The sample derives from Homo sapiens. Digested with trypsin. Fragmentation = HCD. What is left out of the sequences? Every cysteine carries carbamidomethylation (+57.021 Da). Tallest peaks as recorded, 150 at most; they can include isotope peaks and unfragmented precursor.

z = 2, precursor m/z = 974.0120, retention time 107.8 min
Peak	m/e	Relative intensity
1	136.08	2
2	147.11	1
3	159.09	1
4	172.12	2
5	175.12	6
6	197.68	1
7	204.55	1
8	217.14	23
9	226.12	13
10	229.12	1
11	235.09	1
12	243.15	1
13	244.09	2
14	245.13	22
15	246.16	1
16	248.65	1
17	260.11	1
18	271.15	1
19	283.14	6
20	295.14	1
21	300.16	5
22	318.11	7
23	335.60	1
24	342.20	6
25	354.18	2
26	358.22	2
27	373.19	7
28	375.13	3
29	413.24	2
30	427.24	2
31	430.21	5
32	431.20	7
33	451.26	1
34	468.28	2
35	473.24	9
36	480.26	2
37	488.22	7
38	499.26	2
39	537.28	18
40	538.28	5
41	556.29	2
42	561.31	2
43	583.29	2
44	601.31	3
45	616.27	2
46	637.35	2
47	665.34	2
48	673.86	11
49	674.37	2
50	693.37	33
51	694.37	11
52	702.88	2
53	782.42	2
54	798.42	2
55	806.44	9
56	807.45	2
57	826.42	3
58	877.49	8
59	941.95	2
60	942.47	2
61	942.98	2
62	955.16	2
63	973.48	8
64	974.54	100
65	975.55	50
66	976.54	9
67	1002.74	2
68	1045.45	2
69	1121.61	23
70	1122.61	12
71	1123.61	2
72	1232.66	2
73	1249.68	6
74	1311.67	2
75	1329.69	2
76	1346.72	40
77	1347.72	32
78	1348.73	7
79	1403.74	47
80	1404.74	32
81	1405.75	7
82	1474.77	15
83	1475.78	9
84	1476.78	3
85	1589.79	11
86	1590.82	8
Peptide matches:
1. MLLDAGPQFPAIGVGSFAR [probable]
PTMs: none
Precursor error: +0.5 ppm
Intensity explained: 66%
Backbone bonds with an ion: 15 of 18
Source protein: Zinc finger protein ZIC 2 (ZIC2, O95409)
Species: Homo sapiens
Peaks accounted for: y1 at 175.12, a2 at 217.14, internal-PQ at 226.12, internal-LD at 229.12, internal-DAG at 244.09, b2 at 245.13, y2 at 246.16, internal-GPQ at 283.14, internal-LDA at 300.16, internal-LLD at 342.20, internal-AGPQ at 354.18, b3 at 358.22, internal-PQF at 373.19, internal-LLDA at 413.24, internal-GPQF at 430.21, b4 at 473.24, y4 at 480.26, y5 at 537.28, y5 M+1 at 538.28, y11^2 at 561.31, b6-H2O at 583.29, b6 at 601.31, y13-NH3^2 at 665.34, y13^2 at 673.86, y7 at 693.37, y7 M+1 at 694.37, a8 at 798.42, y8 at 806.44, y8 M+1 at 807.45, b8 at 826.42, y9 at 877.49, y11 at 1121.61, y11 M+1 at 1122.61, y11 M+2 at 1123.61, y12 at 1249.68, b13 at 1311.67, y13-NH3 at 1329.69, y13 at 1346.72, y13 M+1 at 1347.72, y13 M+2 at 1348.73, y14 at 1403.74, y14 M+1 at 1404.74, y14 M+2 at 1405.75, y15 at 1474.77, y15 M+1 at 1475.78, y15 M+2 at 1476.78, y16 at 1589.79